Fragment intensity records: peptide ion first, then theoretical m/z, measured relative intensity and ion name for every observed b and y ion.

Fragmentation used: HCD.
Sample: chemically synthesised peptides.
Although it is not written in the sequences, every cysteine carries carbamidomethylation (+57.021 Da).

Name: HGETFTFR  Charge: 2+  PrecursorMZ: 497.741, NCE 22
175.119, 120 (y1); 195.088, 400 (b2); 322.187, 40 (y2);
324.130, 170 (b3); 423.235, 40 (y3); 425.178, 50 (b4);
570.303, 90 (y4); 572.246, 30 (b5); 671.351, 240 (y5);
673.294, 50 (b6); 800.394, 390 (y6); 820.362, 60 (b7);
857.415, 1000 (y7)

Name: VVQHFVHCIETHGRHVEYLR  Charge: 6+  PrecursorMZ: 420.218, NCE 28
175.119, 291 (y1); 199.144, 38 (b2); 288.203, 139 (y2);
389.544, 291 (y9(3+)); 408.722, 38 (y6(2+)); 423.227, 329 (y10(3+));
451.266, 506 (y3); 466.241, 127 (y11(3+)); 503.936, 127 (y12(3+));
515.283, 734 (y8(2+)); 557.279, 392 (y13(3+)); 580.309, 367 (y4);
583.812, 418 (y9(2+)); 602.965, 671 (y14(3+)); 611.330, 89 (b5);
634.336, 557 (y10(2+)); 635.988, 177 (y15(3+)); 685.011, 215 (y16(3+));
698.858, 1000 (y11(2+)); 755.400, 392 (y12(2+)); 816.436, 101 (y6);
835.415, 418 (y13(2+)); 903.944, 76 (y14(2+))

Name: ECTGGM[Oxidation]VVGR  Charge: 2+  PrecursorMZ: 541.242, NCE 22
175.119, 70 (y1); 232.140, 1000 (y2); 290.081, 130 (b2);
331.209, 210 (y3); 391.128, 140 (b3); 396.705, 190 (y8(2+));
430.277, 130 (y4); 476.721, 80 (y9(2+)); 577.313, 50 (y5);
634.334, 110 (y6); 691.356, 280 (y7); 751.275, 20 (b7);
792.403, 330 (y8); 850.343, 40 (b8)

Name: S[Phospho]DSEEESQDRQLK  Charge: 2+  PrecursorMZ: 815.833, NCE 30
147.113, 180 (y1); 260.197, 90 (y2); 283.033, 30 (b2);
370.065, 30 (b3); 388.255, 40 (y3); 502.262, 50 (y8(2+));
544.357, 330 (y4); 566.783, 230 (y9(2+)); 628.150, 20 (b5);
631.305, 160 (y10(2+)); 659.383, 80 (y5); 674.821, 1000 (y11(2+));
732.334, 350 (y12(2+)); 787.442, 100 (y6); 874.474, 270 (y7);
1003.517, 170 (y8); 1132.559, 120 (y9); 1261.602, 40 (y10);
1371.470, 40 (b11); 1484.554, 70 (b12)

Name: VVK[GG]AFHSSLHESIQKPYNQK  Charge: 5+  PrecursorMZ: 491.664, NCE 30
147.113, 190 (y1); 199.144, 190 (b2); 275.171, 40 (y2);
325.169, 360 (y5(2+)); 389.214, 150 (y3); 450.570, 30 (b11(3+));
453.246, 40 (y7(2+)); 457.905, 80 (y11(3+)); 479.581, 30 (b12(3+));
509.788, 30 (y8(2+)); 552.278, 150 (y4); 553.304, 200 (y9(2+));
553.621, 120 (y14(3+)); 599.308, 200 (y15(3+)); 617.825, 140 (y10(2+));
648.331, 190 (y16(3+)); 649.330, 1000 (y5); 672.010, 250 (y17(3+));
675.352, 60 (b11(2+)); 686.354, 140 (y11(2+)); 777.425, 150 (y6);
786.412, 70 (y13(2+)); 829.928, 160 (y14(2+)); 898.458, 50 (y15(2+));
905.484, 80 (y7)

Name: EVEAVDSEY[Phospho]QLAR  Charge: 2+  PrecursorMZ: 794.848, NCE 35
175.119, 410 (y1); 229.118, 300 (b2); 246.156, 190 (y2);
358.161, 190 (b3); 429.198, 50 (b4); 859.371, 80 (y6);
946.403, 600 (y7); 1061.430, 1000 (y8); 1160.498, 460 (y9);
1231.535, 250 (y10)

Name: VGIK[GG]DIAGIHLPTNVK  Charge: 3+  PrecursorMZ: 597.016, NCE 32
147.113, 190 (y1); 157.097, 80 (b2); 246.181, 60 (y2);
270.181, 30 (b3); 360.224, 50 (y3); 404.737, 300 (y7(2+));
461.272, 60 (y4); 489.790, 80 (y9(2+)); 512.319, 80 (b4);
525.309, 130 (y10(2+)); 558.325, 1000 (y5); 559.819, 190 (b10(2+));
581.851, 150 (y11(2+)); 616.362, 50 (b11(2+)); 627.346, 80 (b5);
639.364, 340 (y12(2+)); 671.409, 380 (y6); 715.412, 30 (b13(2+));
740.430, 50 (b6); 760.433, 530 (y13(2+)); 772.433, 100 (b14(2+));
808.468, 300 (y7); 811.467, 40 (b7); 816.975, 120 (y14(2+));
821.967, 30 (b15(2+)); 845.486, 230 (y15(2+)); 868.489, 130 (b8);
921.552, 20 (y8); 978.573, 120 (y9); 981.573, 170 (b9);
1049.610, 100 (y10); 1162.694, 50 (y11); 1231.716, 20 (b11);
1277.721, 40 (y12)

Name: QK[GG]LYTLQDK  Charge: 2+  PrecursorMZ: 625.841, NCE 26
147.113, 150 (y1); 262.140, 340 (y2); 371.204, 120 (b2);
390.198, 270 (y3); 484.288, 110 (b3); 503.282, 250 (y4);
561.811, 60 (y8(2+)); 604.330, 620 (y5); 647.351, 20 (b4);
748.399, 20 (b5); 767.393, 770 (y6); 861.483, 40 (b6);
880.477, 1000 (y7); 1104.568, 40 (b8); 1122.615, 50 (y8)